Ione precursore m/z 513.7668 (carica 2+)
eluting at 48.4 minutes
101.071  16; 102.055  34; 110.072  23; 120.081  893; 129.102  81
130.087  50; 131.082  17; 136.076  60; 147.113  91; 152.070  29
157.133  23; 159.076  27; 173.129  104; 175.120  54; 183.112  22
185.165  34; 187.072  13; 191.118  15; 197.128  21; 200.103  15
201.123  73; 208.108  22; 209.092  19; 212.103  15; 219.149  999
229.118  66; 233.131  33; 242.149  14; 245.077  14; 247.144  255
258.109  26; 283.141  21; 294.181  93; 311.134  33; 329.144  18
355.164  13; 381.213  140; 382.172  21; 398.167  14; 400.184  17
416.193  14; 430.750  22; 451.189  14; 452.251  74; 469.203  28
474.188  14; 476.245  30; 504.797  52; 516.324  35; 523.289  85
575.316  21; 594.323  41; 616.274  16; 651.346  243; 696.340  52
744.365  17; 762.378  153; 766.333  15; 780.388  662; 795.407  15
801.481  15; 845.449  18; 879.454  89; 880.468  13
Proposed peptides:
  FVEGAAASFK, 0.99
Modified residues: none
Calculated monoisotopic mass: 1025.5182 Da
Error: +0.8 ppm
Matched intensity: 80%
Cleavages seen: 9 of 9
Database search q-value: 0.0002
Protein: 23 kDa subunit of oxygen evolving system of photosystem II (AXG93_509s1070, A0A176WBP4)
Protein's organism: Marchantia polymorpha
Neutral mass: 1025.519 Da
Marked peaks: [(102.06, "imm E"), (120.08, "imm F"), (129.10, "y1-H2O"), (130.09, "y1-NH3"), (131.08, "int(AS-CO)"), (147.11, "y1"), (159.08, "int(AS)"), (187.07, "int(EG)"), (200.10, "int(GAA)"), (201.12, "int(VE-CO)"), (219.15, "a2"), (229.12, "int(VE)"), (247.14, "b2"), (258.11, "int(EGA)"), (294.18, "y2"), (329.14, "int(EGAA)"), (381.21, "y3"), (452.25, "y4"), (523.29, "y5"), (594.32, "y6"), (651.35, "y7"), (762.38, "y8-H2O"), (780.39, "y8"), (879.45, "y9")]

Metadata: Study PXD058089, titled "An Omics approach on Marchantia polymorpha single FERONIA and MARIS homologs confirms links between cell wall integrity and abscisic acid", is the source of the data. The sample was sourced from Marchantia polymorpha. The sample: run type: fraction series; material: thallus with rhizoids; pooled conditions: Tak-1, Tak-2, Mpfer-1, Mpmri-1; extract: strong cation exchange fractionation; fraction: SCX fraction 6. Digestion protease: trypsin. Peptides were fragmented with HCD and the spectra were recorded on Q Exactive Plus.